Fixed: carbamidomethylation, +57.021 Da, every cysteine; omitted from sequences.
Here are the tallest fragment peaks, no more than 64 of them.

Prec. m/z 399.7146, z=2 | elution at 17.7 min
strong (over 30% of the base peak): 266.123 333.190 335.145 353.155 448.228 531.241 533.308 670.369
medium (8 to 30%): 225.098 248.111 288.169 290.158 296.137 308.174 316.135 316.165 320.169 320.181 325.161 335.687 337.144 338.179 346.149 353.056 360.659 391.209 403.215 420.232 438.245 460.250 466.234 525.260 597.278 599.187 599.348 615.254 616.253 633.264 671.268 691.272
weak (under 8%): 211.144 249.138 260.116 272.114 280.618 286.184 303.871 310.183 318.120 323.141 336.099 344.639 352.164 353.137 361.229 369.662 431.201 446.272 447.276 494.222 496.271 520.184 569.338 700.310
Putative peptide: GAHSIWK (prob. 0.95)
Chemical formula: C37H55N11O9
Mass error: -4.7 ppm
Matched intensity: 53%
Bond coverage: 4 of 6
Source protein: Molybdopterin-guanine dinucleotide biosynthesis protein A (CCNA_02098, A0A0H3C9I1)
Species: Caulobacter vibrioides
Stretches of unproven order: G1-A2, W6-K7
Peak assignments:
ion	m/z
int(HS)	225.098
b3-H2O	248.111
b3	266.123
y2-NH3	316.165
int(HSI-H2O)	320.169
a4	325.161
y2	333.190
b4-H2O	335.145
y5 2+	335.687
int(HSI)	338.179
b4	353.155
precursor-NH3 2+	391.209
a5	438.245
y3	446.272
b5-H2O	448.228
b5	466.234
y4	533.308
y5	670.369

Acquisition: The biological source of the sample is Caulobacter vibrioides NA1000. Conditions of this sample: strain: NA1000; material: whole cells. Digestion: trypsin. Measured on timsTOF Pro.